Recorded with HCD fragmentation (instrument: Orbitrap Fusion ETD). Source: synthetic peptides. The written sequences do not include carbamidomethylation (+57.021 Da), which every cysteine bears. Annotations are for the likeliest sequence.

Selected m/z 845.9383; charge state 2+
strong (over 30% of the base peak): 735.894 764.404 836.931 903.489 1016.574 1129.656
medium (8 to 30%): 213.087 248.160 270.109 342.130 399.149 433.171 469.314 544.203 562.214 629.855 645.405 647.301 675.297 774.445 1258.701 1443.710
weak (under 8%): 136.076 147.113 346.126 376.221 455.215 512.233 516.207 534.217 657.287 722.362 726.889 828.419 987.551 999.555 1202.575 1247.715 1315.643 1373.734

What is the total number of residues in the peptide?
14 amino acid residues.

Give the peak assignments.
136.08 -> immonium Y, 147.11 -> y1, 213.09 -> int. PD, 248.16 -> y2, 270.11 -> int. GPD, 342.13 -> int. PDE, 376.22 -> y3, 399.15 -> int. GPDE, 433.17 -> b4, 455.22 -> int. PDEI, 534.22 -> a5, 544.20 -> b5-H2O, 562.21 -> b5, 629.86 -> y10^2, 645.41 -> y5, 647.30 -> a6, 657.29 -> b6-H2O, 675.30 -> b6, 722.36 -> b12^2, 726.89 -> y12-H2O^2, 735.89 -> y12^2, 764.40 -> y13^2, 774.45 -> y6, 836.93 -> precursor-H2O^2, 903.49 -> y7, 999.56 -> y8-NH3, 1016.57 -> y8, 1129.66 -> y9, 1202.58 -> b10, 1258.70 -> y10, 1315.64 -> b11, 1373.73 -> y11, 1443.71 -> b12

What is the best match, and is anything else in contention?
YGPDEIIEERIQTK (0.99)
Probable co-eluting peptide: SEEVFLQVQYPPKK, charge 2, m/z 846.45; its peaks: 346.13 -> b3, 469.31 -> y4, 987.55 -> y8, 1247.72 -> y10